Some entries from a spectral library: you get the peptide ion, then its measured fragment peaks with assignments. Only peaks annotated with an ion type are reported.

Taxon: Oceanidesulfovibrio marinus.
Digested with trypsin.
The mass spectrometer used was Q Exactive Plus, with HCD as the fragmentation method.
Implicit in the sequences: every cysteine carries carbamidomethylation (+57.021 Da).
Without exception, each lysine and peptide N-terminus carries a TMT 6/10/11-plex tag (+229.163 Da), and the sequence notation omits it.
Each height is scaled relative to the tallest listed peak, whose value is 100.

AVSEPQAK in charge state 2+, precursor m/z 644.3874
[888.50,16] "y6"
[672.42,51] "y4"
[635.87,14] "prec-NH3++"
[616.35,30] "b4"
[447.31,11] "y2"
[400.27,21] "b2"
[376.27,16] "y1"
[301.21,57] "b1"
[273.21,20] "a1"
[230.17,100] "cleaved tag"
P(correct): 99%

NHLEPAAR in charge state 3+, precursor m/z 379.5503
[543.29,20] "y5"
[525.28,9] "y5-H2O"
[481.27,97] "b2"
[464.25,7] "b2-NH3"
[453.28,21] "a2"
[414.25,100] "y4"
[397.22,11] "y7++"
[362.20,12] "b4++"
[344.21,29] "b1"
[317.19,10] "y3"
[297.68,11] "b3++"
[246.15,7] "y2"
[241.14,36] "b2++"
[230.17,10] "cleaved tag"
[207.63,19] "y4++"
[175.12,57] "y1"
[158.09,16] "y1-NH3"
[110.07,34] "H immonium"
[102.06,28] "E immonium"
P(correct): 99%

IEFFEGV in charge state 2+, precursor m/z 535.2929
[952.50,10] "b6"
[895.48,28] "b5"
[867.48,12] "a5"
[766.43,50] "b4"
[738.44,15] "a4"
[619.36,85] "b3"
[591.37,13] "a3"
[472.30,44] "b2"
[343.25,20] "b1"
[315.26,9] "a1"
[286.14,8] "y3-H2O"
[230.17,17] "cleaved tag"
[175.11,84] "y2"
[157.10,12] "y2-H2O"
[120.08,100] "F immonium"
[118.09,56] "y1"
[102.06,26] "E immonium"
P(correct): 99%

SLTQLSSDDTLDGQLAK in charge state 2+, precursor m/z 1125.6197
[1874.95,5] "b16"
[1803.92,5] "b15"
[1591.84,8] "y13"
[1505.75,35] "b12"
[1478.75,17] "y12"
[1391.72,12] "y11"
[1390.73,6] "b11"
[1304.69,5] "y10"
[1189.66,19] "y9"
[1176.60,23] "b9"
[1117.11,45] "prec-NH3++"
[1116.61,30] "prec-H2O++"
[1074.64,22] "y8"
[1061.57,20] "b8"
[973.59,6] "y7"
[946.54,6] "b7"
[860.51,19] "y6"
[859.51,17] "b6"
[772.48,36] "b5"
[745.48,100] "y5"
[744.48,6] "a5"
[659.39,35] "b4"
[560.40,22] "y3"
[531.33,22] "b3"
[447.31,34] "y2"
[430.29,26] "b2"
[402.29,6] "a2"
[376.28,59] "y1"
[317.20,23] "b1"
[230.17,44] "cleaved tag"
P(correct): 99%

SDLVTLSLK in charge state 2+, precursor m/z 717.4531
[1002.68,19] "y7"
[945.55,9] "b7"
[889.59,16] "y6"
[858.51,10] "b6"
[790.52,30] "y5"
[745.43,12] "b5"
[708.45,19] "prec-H2O++"
[689.48,11] "y4"
[644.38,31] "b4"
[576.39,26] "y3"
[545.31,25] "b3"
[489.36,22] "y2"
[432.23,58] "b2"
[376.28,91] "y1"
[317.20,12] "b1"
[230.17,100] "cleaved tag"
P(correct): 99%